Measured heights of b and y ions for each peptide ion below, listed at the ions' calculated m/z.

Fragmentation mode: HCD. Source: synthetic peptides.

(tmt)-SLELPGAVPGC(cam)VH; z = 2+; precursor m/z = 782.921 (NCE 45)
156.077 799 y1
255.145 100 y2
317.202 320 b1
415.176 30 y3
430.286 260 b2
472.197 30 y4
559.329 999 b3
569.250 50 y5
672.413 370 b4
769.466 30 b5
826.487 160 b6
897.524 70 b7
996.593 10 b8

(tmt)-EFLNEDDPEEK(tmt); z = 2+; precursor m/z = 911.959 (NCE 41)
359.213 939 b1
376.276 519 y1
505.318 270 y2
506.281 599 b2
619.365 240 b3
634.361 70 y3
731.414 999 y4
733.408 190 b4
846.441 80 y5
862.451 70 b5
961.468 30 y6
977.478 160 b6
1090.510 20 y7
1092.505 270 b7

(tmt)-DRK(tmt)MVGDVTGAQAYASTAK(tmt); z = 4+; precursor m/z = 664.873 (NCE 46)
345.197 90 b1
376.276 659 y1
420.909 519 b7³⁺
447.313 559 y2
453.932 40 b8³⁺
487.615 50 b9³⁺
495.302 40 b4²⁺
501.298 50 b2
506.622 210 b10³⁺
530.301 100 b11³⁺
544.836 40 b5²⁺
548.361 260 y3
572.987 60 b12³⁺
573.347 90 b6²⁺
630.860 999 b7²⁺
635.393 370 y4
680.395 110 b8²⁺
706.430 220 y5
730.918 140 b9²⁺
759.429 509 b10²⁺
794.948 270 b11²⁺
858.977 170 b12²⁺
869.493 30 y6
894.496 20 b13²⁺
1105.586 20 b17²⁺
1260.714 40 b7

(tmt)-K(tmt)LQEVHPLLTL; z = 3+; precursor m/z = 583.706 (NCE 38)
132.102 20 y1
233.150 100 y2
294.218 10 b1²⁺
350.760 10 b2²⁺
414.789 30 b3²⁺
479.310 390 b4²⁺
528.845 699 b5²⁺
556.370 20 y5
597.374 999 b6²⁺
645.900 30 b7²⁺
702.442 30 b8²⁺
957.613 30 b4
1056.682 50 b5

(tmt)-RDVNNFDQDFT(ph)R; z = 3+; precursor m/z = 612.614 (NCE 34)
175.119 150 y1
193.639 20 b1²⁺
251.153 210 b2²⁺
357.708 100 b4²⁺
386.271 20 b1
414.730 190 b5²⁺
488.264 100 b6²⁺
501.298 40 b2
545.778 999 b7²⁺
600.367 20 b3
609.807 120 b8²⁺
667.320 889 b9²⁺
714.410 40 b4
740.855 40 b10²⁺
828.453 50 b5
1090.548 20 b7

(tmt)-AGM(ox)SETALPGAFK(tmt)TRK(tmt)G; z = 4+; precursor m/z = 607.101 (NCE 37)
120.081 10 imm F
301.207 10 b1
358.229 20 b2
473.966 310 y9³⁺
505.264 70 b3
511.661 60 y10³⁺
535.340 10 y11³⁺
569.022 20 y12³⁺
592.296 50 b4
612.037 20 y13³⁺
633.408 40 y7²⁺
661.919 60 y8²⁺
710.445 999 y9²⁺
721.339 40 b5
766.987 70 y10²⁺
802.506 40 y11²⁺
822.386 40 b6
853.030 40 y12²⁺
893.424 120 b7
1006.508 20 b8

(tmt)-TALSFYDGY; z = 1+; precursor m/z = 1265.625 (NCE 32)
239.103 10 y2
331.218 300 b1
354.130 20 y3
402.255 739 b2
515.339 869 b3
517.193 20 y4
602.371 999 b4
749.440 559 b5
912.503 300 b6
1027.530 979 b7
1084.551 140 b8

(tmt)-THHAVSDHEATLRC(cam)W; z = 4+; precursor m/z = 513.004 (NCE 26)
372.191 250 b8³⁺
415.205 999 b9³⁺
438.884 666 b10³⁺
472.567 83 b11³⁺
489.254 166 b7²⁺
521.229 166 y3
536.753 83 y8²⁺
557.783 416 b8²⁺
622.305 166 b9²⁺
634.313 250 y4
735.361 500 y5
806.398 416 y6

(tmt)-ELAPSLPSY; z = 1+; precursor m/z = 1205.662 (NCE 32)
269.113 20 y2
359.213 230 b1
366.166 230 y3
472.297 500 b2
479.250 30 y4
543.334 999 b3
640.387 60 b4
663.335 80 y6
727.419 549 b5
734.372 20 y7
840.503 440 b6
937.556 10 b7
1024.588 30 b8

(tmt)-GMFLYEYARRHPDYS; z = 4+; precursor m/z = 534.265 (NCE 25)
106.050 40 y1
269.113 30 y2
418.232 220 b2
481.193 10 y4
486.225 160 y11³⁺
501.249 20 y8²⁺
523.920 50 y12³⁺
551.956 40 b11³⁺
565.301 749 b3
582.781 170 y9²⁺
622.649 190 b13³⁺
647.302 440 y10²⁺
677.003 120 b14³⁺
678.385 280 b4
728.834 999 y11²⁺
785.376 130 y12²⁺
841.448 10 b5
858.910 20 y13²⁺

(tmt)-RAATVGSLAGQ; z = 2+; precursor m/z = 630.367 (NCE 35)
147.076 470 y1
204.098 549 y2
275.135 130 y3
386.271 130 b1
388.219 50 y4
393.245 110 b6²⁺
436.761 799 b7²⁺
493.303 999 b8²⁺
528.822 819 b9²⁺
557.333 470 b10²⁺
629.393 60 b4
785.483 70 b6
872.515 320 b7
985.599 250 b8
1056.636 240 b9
1113.658 190 b10